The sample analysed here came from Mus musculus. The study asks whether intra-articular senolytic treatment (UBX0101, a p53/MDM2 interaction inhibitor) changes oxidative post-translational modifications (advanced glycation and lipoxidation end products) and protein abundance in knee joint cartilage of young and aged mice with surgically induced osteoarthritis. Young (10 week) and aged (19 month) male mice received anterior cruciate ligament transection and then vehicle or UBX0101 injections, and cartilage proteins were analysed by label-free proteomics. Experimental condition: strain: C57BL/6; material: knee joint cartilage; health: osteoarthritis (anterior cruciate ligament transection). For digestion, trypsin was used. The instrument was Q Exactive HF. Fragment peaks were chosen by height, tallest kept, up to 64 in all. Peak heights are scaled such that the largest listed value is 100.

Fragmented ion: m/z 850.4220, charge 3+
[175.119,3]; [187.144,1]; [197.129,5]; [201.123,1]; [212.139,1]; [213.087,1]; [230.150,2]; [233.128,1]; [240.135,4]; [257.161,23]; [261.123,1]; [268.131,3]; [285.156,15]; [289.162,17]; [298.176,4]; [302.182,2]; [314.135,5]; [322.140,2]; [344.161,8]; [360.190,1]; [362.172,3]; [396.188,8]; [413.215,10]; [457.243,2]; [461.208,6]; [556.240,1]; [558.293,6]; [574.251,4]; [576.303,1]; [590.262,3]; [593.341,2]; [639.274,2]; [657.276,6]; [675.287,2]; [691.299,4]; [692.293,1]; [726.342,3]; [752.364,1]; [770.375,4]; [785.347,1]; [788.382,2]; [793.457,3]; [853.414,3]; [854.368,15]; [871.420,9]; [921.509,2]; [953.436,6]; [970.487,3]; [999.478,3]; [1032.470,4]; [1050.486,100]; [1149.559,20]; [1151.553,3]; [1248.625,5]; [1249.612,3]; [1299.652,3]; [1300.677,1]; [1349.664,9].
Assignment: [Carbamidomethyl]-NLQPDTPYTITVVPVYTEGDGGR [0.70]
Neutral mass: 2548.244 Da
Annotated peaks: y1 at 175.119 | y3 at 289.162 | y5 at 461.208 | y7 at 691.299 | y8 at 854.368 | y9 at 953.436 | y10 at 1050.486 | y11 at 1149.559 | y12 at 1248.625 | y13 at 1349.664 | b2 at 285.156 | b3 at 413.215 | b6 at 726.342 | y10-H2O at 1032.470 | b2-NH3 at 268.131 | b3-NH3 at 396.188 | a2 at 257.161 | internal VP at 197.129 | internal TV at 201.123 | internal PD at 213.087 | internal PY-CO at 233.128 | internal PY at 261.123 | internal PDT at 314.135 | internal TPY-H2O at 344.161 | internal PVY at 360.190 | internal TPY at 362.172 | internal PDTPY at 574.251 | internal PYTIT at 576.303